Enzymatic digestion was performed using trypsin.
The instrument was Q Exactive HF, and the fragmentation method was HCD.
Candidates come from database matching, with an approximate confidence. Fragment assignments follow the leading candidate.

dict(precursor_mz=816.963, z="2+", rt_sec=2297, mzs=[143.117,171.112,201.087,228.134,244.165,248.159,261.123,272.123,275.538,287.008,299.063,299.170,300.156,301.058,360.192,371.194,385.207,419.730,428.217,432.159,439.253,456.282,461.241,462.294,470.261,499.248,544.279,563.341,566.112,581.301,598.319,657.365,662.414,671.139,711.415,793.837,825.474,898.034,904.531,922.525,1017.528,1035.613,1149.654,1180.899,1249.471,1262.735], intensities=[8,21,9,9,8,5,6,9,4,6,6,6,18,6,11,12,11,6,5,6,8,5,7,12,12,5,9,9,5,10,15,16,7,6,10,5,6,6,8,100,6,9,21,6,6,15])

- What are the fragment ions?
  248.16	y2 +TK
462.29	y4 +TI
563.34	y5 +T
662.41	y6 +V
825.47	y7 +Y
922.53	y8 +P
1035.61	y9 +I
1149.65	y10 +N
1262.74	y11 +L
171.11	b2 +VA
300.16	b3 +E
371.19	b4 +A
598.32	b6 +LN
711.42	b7 +I
581.30	b6-NH3
143.12	a2
201.09	int(AE)
228.13	int(LN)
261.12	int(PY)
272.12	int(AEA)
299.17	int(ALN)
360.19	int(PYV)
385.21	int(AEAL)
428.22	int(EALN)
461.24	int(PYVT)

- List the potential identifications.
  VAEALNIPYVTTITK
Conf.: 99%
Next best: -

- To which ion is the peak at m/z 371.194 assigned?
  At m/z 371.194 the ion is b4, which denotes the first 4 residues (VAEA), charge 1+.

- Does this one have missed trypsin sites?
  Zero missed sites.